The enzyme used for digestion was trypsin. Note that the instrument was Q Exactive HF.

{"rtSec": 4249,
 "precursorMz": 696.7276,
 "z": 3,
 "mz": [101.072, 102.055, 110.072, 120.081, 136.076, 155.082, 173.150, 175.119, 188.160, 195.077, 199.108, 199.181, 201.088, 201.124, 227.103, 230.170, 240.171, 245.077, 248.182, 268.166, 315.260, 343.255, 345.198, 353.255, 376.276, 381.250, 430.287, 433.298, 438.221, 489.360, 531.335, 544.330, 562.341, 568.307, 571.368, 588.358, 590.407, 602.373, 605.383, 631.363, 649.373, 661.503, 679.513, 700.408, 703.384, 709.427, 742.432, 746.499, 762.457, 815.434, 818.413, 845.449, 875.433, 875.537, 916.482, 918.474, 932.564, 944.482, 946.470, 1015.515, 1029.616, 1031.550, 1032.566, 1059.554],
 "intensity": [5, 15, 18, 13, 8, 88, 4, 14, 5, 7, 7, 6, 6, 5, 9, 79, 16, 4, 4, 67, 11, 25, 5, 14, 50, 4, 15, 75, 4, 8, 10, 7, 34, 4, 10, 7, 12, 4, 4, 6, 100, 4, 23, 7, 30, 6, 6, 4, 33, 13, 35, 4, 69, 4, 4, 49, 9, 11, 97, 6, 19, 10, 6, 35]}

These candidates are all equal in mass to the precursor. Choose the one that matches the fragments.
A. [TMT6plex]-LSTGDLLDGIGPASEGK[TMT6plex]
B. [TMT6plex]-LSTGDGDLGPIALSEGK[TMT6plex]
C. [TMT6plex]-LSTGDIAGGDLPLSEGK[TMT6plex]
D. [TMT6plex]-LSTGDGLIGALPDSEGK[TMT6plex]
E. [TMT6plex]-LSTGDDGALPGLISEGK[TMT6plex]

Choose E, [TMT6plex]-LSTGDDGALPGLISEGK[TMT6plex].

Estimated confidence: confident, 99%
Ion assignments:
649.37 y4
946.47 b8
155.08 int PG
230.17 intact tag
433.30 y2
875.43 b7
268.17 int LPG
376.28 y1
918.47 a8
1059.55 b9
818.41 b6
562.34 y3
762.46 y5
703.38 b5
343.26 b1
1029.62 y8
102.06 imm E
430.29 b2
315.26 a1
531.34 b3
932.56 y7
588.36 b4
544.33 y3-H2O
631.36 y4-H2O
201.12 int IS
381.25 int LPGL
875.54 y6